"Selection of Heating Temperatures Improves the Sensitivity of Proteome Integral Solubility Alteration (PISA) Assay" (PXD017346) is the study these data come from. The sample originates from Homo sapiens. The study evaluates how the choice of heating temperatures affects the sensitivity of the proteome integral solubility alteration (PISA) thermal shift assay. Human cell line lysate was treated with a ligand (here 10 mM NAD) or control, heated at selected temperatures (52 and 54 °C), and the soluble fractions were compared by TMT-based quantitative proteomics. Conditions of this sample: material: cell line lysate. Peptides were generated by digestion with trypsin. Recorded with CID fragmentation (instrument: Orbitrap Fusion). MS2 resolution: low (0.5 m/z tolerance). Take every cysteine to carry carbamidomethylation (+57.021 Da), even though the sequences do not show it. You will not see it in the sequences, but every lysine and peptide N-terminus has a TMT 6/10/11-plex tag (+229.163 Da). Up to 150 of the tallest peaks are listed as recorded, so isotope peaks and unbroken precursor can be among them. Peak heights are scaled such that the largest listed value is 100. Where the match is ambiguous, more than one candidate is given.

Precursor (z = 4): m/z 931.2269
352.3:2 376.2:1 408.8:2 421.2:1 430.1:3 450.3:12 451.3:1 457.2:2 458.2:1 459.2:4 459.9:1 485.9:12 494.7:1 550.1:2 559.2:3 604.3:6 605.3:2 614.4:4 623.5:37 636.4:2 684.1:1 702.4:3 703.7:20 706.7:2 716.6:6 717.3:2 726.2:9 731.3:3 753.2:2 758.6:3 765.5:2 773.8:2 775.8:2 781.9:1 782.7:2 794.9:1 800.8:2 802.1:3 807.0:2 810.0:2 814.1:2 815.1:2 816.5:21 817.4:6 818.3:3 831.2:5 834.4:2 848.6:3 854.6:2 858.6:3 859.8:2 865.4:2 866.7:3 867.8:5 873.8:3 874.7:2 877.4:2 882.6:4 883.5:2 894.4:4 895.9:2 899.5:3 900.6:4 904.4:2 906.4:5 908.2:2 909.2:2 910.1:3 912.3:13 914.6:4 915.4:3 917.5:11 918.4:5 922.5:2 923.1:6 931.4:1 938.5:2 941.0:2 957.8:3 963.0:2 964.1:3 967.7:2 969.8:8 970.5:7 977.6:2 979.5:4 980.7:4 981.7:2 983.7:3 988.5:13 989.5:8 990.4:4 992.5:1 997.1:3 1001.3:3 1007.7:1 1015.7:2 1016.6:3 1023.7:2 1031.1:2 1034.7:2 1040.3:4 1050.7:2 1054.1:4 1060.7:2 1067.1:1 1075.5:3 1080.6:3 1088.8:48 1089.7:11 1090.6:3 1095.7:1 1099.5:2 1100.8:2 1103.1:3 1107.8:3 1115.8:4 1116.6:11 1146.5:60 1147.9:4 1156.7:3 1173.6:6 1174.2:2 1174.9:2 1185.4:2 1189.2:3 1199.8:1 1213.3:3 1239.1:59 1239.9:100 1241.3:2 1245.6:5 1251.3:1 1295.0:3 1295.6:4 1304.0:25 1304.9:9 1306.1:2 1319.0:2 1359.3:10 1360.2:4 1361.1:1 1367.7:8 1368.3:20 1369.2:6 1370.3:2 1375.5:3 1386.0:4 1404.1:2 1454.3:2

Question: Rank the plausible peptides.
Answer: VQFVITAQEWDPSFEEALMDNPSLAFVRPR
Est. probability: 0.99
Alternative assignments: -

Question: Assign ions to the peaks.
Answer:
b3: 604.3
b3 M+1: 605.3
b9++: 623.5
y19+++: 726.2
b5: 816.5
b5 M+1: 817.4
b6-H2O: 899.5
y23+++: 912.3
b6: 917.5
b6 M+1: 918.4
b7: 988.5
b7 M+1: 989.5
y19++: 1088.8
b8: 1116.6
y20++: 1146.5
y10: 1156.7
y21++: 1239.1
b9: 1245.6
y22++: 1304.0
y23++: 1367.7

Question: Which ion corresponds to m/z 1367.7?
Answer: m/z 1367.7 = y23++; the last 23 residues (QEWDPSFEEALMDNPSLAFVRPR), charge 2+.

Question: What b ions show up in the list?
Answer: b3, b5, b6, b7, b8 and b9.

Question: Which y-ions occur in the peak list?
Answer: y10, y19, y20, y21, y22 and y23.